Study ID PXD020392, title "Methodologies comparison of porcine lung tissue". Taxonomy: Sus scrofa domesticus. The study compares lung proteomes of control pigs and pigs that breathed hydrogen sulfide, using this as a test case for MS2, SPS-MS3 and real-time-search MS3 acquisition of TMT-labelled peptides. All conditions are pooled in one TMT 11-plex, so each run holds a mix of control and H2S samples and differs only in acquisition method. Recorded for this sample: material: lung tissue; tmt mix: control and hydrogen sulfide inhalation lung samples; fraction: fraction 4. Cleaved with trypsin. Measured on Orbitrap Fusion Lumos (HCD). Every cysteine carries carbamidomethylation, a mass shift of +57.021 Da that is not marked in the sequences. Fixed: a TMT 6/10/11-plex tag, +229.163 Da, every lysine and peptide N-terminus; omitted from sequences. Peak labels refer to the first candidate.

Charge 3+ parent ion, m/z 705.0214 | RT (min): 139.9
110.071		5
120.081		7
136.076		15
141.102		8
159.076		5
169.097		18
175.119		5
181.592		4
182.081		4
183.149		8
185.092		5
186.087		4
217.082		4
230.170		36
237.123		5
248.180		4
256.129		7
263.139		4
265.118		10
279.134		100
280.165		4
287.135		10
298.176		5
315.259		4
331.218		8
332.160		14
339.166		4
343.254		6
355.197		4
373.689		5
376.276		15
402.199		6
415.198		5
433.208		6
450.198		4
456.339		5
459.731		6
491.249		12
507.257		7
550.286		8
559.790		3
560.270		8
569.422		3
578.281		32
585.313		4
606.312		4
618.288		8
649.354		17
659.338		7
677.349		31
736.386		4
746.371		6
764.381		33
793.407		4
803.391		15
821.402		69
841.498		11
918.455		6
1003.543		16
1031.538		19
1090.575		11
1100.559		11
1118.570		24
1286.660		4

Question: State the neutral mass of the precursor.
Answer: It is 2112.042 Da, since (m/z − 1.00728) × 3 gives that value.

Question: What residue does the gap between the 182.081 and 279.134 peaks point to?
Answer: That is a gap of 97.053, so it matches proline (P) (residue mass 97.053).

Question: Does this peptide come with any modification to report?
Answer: No, there is none to report.

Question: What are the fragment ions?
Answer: 182.08 is y1, 279.13 is y2, 331.22 is b1, 491.25 is b2, 578.28 is b3, 677.35 is b4, 764.38 is b5, 821.40 is b6, 918.46 is b7, 1031.54 is b8, 1118.57 is b9, 1286.66 is b11, 560.27 is b3-H2O, 659.34 is b4-H2O, 746.37 is b5-H2O, 803.39 is b6-H2O, 1100.56 is b9-H2O, 550.29 is a3, 649.35 is a4, 736.39 is a5, 793.41 is a6, 1003.54 is a8, 1090.58 is a9, 141.10 is PA-CO internal, 159.08 is TG internal, 169.10 is PA internal, 185.09 is SP internal, 186.09 is GQ internal, 237.12 is YT-CO internal, 256.13 is SPA internal, 265.12 is YT internal, 280.17 is PLS-H2O internal, 287.14 is TGQ internal, 298.18 is PLS internal, 332.16 is PAY internal, 355.20 is SGPL internal, 433.21 is PAYT internal, 450.20 is YTGQ internal, 618.29 is PAYTGQ internal, 136.08 is immonium Y, 230.17 is intact tag

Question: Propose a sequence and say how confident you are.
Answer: TCSVSGPLSPAYTGQVPY - very high

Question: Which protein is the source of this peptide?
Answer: Spectrin beta chain (A0A480V3S5), residues 6 to 23; the same sequence is also encoded elsewhere (other genes: 1).

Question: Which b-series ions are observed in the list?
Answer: b1, b2, b3, b4, b5, b6, b7, b8, b9 and b11.

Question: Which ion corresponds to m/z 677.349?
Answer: It is b4 at m/z 677.349: the first 4 residues (TCSV), charge 1+.

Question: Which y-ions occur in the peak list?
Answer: y1 and y2.